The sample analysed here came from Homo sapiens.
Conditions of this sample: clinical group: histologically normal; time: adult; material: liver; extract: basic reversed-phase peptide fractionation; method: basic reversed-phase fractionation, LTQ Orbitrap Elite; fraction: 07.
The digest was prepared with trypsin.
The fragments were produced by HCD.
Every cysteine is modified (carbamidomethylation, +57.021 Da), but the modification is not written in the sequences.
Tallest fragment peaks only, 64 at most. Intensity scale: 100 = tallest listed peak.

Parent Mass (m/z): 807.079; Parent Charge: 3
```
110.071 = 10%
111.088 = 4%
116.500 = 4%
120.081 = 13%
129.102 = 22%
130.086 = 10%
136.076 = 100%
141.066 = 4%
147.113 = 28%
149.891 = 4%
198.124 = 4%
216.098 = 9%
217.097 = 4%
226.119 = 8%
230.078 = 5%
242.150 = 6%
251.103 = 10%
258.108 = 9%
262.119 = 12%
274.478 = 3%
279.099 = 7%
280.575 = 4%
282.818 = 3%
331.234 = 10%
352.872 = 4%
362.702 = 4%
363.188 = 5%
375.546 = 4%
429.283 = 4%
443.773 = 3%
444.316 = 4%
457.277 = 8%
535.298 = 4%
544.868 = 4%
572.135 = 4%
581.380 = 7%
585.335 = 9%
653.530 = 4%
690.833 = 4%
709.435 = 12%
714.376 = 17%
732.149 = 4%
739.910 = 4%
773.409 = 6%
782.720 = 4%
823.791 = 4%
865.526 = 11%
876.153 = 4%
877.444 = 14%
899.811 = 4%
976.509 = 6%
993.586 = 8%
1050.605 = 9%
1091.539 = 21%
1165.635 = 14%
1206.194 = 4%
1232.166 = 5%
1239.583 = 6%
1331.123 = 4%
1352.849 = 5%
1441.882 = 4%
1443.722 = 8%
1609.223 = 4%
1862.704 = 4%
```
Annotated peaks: 136.08 imm(Y), 147.11 y(1)+, 129.10 y(1)-H2O+, 1091.54 b(9)+, 714.38 b(6)+, 1165.64 y(12)+, 877.44 b(7)+, 709.44 y(6)+, 865.53 y(8)+, 130.09 y(1)-NH3+, 110.07 imm(H), 331.23 y(3)+, 251.10 int. DY-CO, 216.10 int. SQ, 258.11 int. QE, 1050.61 y(11)+, 585.34 b(5)+, 1443.72 y(14)+, 993.59 y(10)+, 457.28 b(4)+, 279.10 int. DY, 581.38 y(5)+, 976.51 b(8)+, 242.15 int. QI, 230.08 int. N(deam)GG, 198.12 b(2)-H2O+, 429.28 a(4)+, 444.32 y(4)+
Shortlist:
* KSQIQEYVDYN(deam)GGAGVQHIALK 0.99
Mods: deamidation on N11; Elemental formula: C107H167N29O35; Bonds covered: 15 of 21; Protein: 4-hydroxyphenylpyruvate dioxygenase (HPD, P32754); Organism: Homo sapiens